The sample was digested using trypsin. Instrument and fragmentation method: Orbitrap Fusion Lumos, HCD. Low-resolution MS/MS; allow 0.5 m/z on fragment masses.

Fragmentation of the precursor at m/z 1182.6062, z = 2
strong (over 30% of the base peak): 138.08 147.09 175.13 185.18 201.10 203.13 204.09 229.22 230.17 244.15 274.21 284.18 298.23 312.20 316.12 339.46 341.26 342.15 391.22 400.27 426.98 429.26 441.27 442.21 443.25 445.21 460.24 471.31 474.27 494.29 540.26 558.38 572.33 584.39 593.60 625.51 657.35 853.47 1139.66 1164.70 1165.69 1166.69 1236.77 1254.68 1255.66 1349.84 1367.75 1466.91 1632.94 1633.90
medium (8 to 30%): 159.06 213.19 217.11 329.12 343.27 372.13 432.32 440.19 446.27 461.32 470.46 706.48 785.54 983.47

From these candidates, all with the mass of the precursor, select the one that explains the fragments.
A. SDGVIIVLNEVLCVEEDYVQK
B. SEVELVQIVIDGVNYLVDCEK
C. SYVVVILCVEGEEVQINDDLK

B fits best. Matched b and y ions: 3 for A, 15 for B and 1 for C.

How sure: very high, 99%
Peak labels: y1 147.09, y4 494.29, y5 593.60, y6 706.48, y8 983.47, y10 1139.66, y11 1254.68, y12 1367.75, y13 1466.91, b2 217.11, b3 316.12, b4 445.21, b5 558.38, b6 657.35, b7 785.54, b3-H2O 298.23, y11 iso1 1255.66